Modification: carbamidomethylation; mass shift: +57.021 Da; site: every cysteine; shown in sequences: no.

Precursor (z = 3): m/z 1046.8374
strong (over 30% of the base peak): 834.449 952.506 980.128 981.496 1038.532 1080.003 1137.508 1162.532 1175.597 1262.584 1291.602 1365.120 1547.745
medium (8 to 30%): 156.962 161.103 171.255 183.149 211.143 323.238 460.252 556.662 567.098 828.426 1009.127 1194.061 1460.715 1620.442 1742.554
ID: ISPLFGHLDMHSGAQSGPMHGFGFGLPTSR, probability 90%
PTMs: none
Chemical formula: C140H208N40O39S2
Theoretical neutral mass: 3137.4964 Da
Share of listed intensity explained: 51%
Measured neutral mass: 3137.490 Da
Order not shown by the fragments: I1-G6, M10-Q15, G17-M19, G21-F22, G23-L26, P27-R30
Interpreted peaks: 460.252 is y4, 834.449 is y8, 1038.532 is y10 +GF, 1175.597 is y11 +H, 1460.715 is y14 +GPM, 1547.745 is y15 +S, 1080.003 is y21²⁺, 1137.508 is y22²⁺ +D, 1194.061 is y23²⁺ +L, 1262.584 is y24²⁺ +H, 183.149 is internal-PL-CO, 211.143 is internal-PL

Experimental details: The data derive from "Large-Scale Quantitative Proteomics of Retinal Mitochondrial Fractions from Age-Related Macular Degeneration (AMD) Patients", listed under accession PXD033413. The sample was sourced from Homo sapiens. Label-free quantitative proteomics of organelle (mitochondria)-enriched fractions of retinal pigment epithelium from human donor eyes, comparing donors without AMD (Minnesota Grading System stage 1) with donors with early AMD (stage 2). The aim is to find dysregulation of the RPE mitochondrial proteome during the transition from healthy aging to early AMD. Sample conditions: material: retinal pigment epithelium, organelle-enriched fraction; clinical group: no AMD (Minnesota Grading System stage 1). The sample was digested using trypsin. Spectra were acquired on Orbitrap Fusion Lumos.